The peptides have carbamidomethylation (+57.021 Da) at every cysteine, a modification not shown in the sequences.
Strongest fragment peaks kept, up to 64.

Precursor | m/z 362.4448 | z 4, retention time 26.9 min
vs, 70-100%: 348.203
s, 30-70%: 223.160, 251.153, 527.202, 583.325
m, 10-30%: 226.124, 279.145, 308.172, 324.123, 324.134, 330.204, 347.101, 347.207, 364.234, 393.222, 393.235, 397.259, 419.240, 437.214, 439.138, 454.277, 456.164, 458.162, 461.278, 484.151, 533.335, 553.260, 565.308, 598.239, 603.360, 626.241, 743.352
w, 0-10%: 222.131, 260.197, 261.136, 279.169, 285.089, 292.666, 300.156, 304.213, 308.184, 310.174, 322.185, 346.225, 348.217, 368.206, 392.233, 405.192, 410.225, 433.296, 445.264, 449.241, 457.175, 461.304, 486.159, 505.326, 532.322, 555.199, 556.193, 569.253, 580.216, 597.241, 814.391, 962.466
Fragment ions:
260.197 → y2
308.184 → b6-H2O^2
397.259 → y3
449.241 → y12^3
454.277 → y4
565.308 → y5-H2O
583.325 → y5
743.352 → y6
814.391 → y7
Interpretation: TPLHIAACEGHLK
Certainty: 99%
Theoretical neutral mass: 1445.7449 Da
Precursor mass error: +3.6 ppm
Explained intensity: 18%

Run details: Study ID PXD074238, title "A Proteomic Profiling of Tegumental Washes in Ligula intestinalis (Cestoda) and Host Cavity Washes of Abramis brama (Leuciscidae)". The sample: extract: PBS wash with protease inhibitors. Enzymatic digestion was performed using trypsin. Mass spectrometer used: timsTOF Pro.